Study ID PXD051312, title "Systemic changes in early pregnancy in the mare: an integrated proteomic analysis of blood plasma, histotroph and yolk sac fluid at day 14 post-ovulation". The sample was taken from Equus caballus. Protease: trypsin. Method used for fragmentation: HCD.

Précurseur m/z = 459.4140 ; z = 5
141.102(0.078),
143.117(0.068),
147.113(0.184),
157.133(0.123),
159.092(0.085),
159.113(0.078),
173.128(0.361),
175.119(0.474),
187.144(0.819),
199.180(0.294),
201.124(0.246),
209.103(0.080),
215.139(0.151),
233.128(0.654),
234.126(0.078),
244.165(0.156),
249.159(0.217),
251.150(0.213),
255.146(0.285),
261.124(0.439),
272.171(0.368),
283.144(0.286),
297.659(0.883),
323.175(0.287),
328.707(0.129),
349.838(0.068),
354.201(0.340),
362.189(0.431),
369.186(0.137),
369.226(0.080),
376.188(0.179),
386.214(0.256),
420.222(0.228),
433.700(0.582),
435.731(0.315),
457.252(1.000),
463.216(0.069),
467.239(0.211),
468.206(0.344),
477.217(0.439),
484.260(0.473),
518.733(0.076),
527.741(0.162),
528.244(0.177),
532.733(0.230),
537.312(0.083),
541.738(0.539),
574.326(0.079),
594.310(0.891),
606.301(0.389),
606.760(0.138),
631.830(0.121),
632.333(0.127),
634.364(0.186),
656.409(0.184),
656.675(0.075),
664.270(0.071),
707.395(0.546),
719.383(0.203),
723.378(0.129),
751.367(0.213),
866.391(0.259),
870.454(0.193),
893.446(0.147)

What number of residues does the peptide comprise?
The peptide is 18 residues long.

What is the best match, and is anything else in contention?
1. YFRFHDSEEDPYLHANPR - 99%

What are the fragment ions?
175.119: y1, 272.171: y2, 386.214: y3, 457.252: y4, 594.310: y5, 297.659: y5++, 707.395: y6, 354.201: y6++, 870.454: y7, 435.731: y7++, 484.260: y8++, 323.175: y8+++, 467.239: b3, 234.126: b3++, 751.367: b5, 376.188: b5++, 866.391: b6, 433.700: b6++, 477.217: b7++, 541.738: b8++, 255.146: y2-NH3, 369.186: y3-NH3, 532.733: b8-H2O++, 283.144: a2, 209.103: internal HA, 233.128: internal PY-CO, 251.150: internal LH, 261.124: internal PY